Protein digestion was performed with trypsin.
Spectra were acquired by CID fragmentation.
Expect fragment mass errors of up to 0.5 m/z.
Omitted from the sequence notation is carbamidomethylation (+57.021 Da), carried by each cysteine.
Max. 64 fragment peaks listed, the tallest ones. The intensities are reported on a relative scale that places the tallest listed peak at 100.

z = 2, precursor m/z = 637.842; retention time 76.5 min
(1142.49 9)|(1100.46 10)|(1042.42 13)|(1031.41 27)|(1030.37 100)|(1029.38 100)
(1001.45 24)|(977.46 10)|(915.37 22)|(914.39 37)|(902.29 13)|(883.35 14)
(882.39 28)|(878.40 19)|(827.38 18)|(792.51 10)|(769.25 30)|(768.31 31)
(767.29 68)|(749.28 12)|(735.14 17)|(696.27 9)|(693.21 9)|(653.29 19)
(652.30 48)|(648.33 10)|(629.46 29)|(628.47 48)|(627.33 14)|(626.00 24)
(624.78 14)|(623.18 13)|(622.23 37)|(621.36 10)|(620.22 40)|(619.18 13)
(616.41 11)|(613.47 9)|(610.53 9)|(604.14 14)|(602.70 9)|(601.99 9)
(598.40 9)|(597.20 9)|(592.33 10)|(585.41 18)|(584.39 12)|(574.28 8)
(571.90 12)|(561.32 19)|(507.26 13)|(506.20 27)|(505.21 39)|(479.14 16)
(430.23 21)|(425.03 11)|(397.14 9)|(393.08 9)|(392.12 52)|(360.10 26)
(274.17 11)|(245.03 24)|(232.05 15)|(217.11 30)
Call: [Acetyl]-AALVETSMGVVR [0.99]
Mods: acetylation on the N-terminus | Molecular formula: C54H95N15O18S | Monoisotopic mass: 1273.6700 Da | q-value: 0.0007 | Neutral mass: 1273.669 Da | Order taken from the database: A1-L3
Peaks accounted for: 274.17 [y_2], 397.14 [b_4], 430.23 [y_4], 561.32 [y_5], 627.33 [b_6], 628.47 [prec-18(2+)], 648.33 [y_6], 696.27 [b_7-18], 749.28 [y_7], 827.38 [b_8-18], 878.40 [y_8], 902.29 [b_9], 977.46 [y_9], 1001.45 [b_10], 1100.46 [b_11]